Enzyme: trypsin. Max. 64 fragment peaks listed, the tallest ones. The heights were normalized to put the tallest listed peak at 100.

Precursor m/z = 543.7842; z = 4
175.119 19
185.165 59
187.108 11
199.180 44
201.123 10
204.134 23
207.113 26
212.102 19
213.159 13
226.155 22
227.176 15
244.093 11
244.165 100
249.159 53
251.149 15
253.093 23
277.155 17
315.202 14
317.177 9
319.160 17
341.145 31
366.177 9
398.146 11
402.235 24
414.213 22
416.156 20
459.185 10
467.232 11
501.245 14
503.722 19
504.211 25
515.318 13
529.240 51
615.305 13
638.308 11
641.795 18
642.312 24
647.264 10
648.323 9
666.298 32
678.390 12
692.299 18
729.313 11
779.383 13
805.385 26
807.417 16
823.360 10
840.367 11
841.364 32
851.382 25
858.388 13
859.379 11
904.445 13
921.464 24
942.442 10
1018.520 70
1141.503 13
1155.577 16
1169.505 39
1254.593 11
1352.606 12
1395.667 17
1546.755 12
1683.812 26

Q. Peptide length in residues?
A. It has 18 residues.

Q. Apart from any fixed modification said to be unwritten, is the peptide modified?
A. No, none to report.

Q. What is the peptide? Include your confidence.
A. VIYLHDYIHPNEYISAPK
Probability correct: 99%

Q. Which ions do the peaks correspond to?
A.
244.165 y2
1018.520 y9
185.165 a2
249.159 y5-H2O²⁺
529.240 internal-YLHD
341.145 internal-PNE
1683.812 y14
504.211 internal-PNEY
402.235 y4
921.464 y8
414.213 internal-YLH
226.155 y2-H2O
416.156 internal-HDY
1155.577 y10
807.417 y7
501.245 y9-NH3²⁺
315.202 y3
213.159 b2
515.318 y5
1546.755 y13
366.177 internal-LHD

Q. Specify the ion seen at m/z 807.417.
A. That peak, m/z 807.417, is y7: the last 7 residues (EYISAPK), charge 1+.